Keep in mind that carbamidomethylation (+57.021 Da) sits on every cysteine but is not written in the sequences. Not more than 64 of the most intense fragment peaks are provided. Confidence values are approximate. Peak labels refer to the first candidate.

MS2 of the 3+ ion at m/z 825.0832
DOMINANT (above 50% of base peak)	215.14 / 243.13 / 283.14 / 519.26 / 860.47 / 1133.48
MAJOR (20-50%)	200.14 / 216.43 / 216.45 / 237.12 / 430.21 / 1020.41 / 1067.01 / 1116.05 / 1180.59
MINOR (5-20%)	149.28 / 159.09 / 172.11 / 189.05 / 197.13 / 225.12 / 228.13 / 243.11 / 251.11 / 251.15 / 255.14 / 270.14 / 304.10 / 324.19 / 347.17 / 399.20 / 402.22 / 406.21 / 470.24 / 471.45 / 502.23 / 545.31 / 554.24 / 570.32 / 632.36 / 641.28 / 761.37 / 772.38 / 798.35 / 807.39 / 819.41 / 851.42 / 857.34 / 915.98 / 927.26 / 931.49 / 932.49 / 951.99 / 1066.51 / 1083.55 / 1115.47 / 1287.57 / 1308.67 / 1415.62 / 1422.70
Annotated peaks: 215.14 = a2 | 860.47 = y8 | 243.13 = b2 | 1067.01 = y19++ iso1 | 1116.05 = y20++ | 632.36 = y6 | 225.12 = b2-H2O | 1066.51 = y19++ | 324.19 = b3-H2O | 807.39 = b14++ | 641.28 = b6-H2O | 406.21 = y4 | 772.38 = b7 | 819.41 = prec-NH3+++ | 554.24 = b5-H2O | 251.15 = y5-H2O++
Ranked matches:
#1 ELVDDSINNVRKDDPMLLSSGR, strong, 90%
Mods: none | Formula: C102H173N31O38S | Calculated mass: 2472.2279 Da | Error: -0.0 ppm | Share of listed intensity explained: 34% | Cleavages seen: 6 of 21 | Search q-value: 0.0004 | Measured neutral mass: 2472.228 Da | Order not fixed by the main ion series: E1-L2, D4-I7, N8-D14, P15-M16, S19-R22

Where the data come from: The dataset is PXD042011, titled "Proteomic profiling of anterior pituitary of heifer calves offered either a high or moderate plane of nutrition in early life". The sample was taken from Bos taurus. Sample conditions: material: anterior pituitary; time: 21 weeks of age. The proteins were cleaved with trypsin. Measured on Q Exactive HF (HCD).